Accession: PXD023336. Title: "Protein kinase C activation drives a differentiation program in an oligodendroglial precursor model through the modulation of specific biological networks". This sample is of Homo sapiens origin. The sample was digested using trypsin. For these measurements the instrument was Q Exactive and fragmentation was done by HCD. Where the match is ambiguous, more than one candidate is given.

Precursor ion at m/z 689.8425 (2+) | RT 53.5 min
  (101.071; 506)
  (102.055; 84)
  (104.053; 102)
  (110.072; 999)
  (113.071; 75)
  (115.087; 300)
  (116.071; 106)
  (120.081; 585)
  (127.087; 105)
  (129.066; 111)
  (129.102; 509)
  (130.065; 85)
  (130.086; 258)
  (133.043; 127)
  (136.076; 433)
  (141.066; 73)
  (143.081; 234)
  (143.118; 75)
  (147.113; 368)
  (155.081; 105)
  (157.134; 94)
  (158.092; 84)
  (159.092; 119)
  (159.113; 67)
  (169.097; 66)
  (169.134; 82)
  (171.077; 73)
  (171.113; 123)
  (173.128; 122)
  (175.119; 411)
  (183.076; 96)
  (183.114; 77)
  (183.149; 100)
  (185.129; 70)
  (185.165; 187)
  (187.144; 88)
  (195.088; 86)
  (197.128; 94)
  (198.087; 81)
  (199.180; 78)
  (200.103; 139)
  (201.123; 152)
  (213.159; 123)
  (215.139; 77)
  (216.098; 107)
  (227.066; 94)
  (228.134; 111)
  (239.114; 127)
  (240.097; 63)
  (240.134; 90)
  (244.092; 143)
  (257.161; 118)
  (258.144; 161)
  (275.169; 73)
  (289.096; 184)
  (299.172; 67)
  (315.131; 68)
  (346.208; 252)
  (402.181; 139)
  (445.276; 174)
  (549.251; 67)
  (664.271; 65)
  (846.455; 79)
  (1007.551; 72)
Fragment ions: 147.113 y(1), 275.169 y(2), 346.208 y(3), 445.276 y(4), 846.455 y(7), 143.081 b(2), 129.102 y(1)-18, 130.086 y(1)-17, 257.161 y(2)-18, 258.144 y(2)-17, 115.087 a(2), 299.172 VAQ internal, 315.131 AQD internal, 402.181 C[Carbamidomethyl]QL internal, 549.251 FC[Carbamidomethyl]QL internal, 101.071 imm Q, 120.081 imm F, 133.043 imm C(cam)
Peptide call: AAQDFC[Carbamidomethyl]QLVAQK, confident
Mods: carbamidomethylation on C6 | Explained intensity: 40% | Source protein: Dehydrodolichyl diphosphate synthase complex subunit NUS1 (NUS1, Q96E22) | Protein's organism: Homo sapiens | Stretches of unproven order: Q3-F5, C6-L8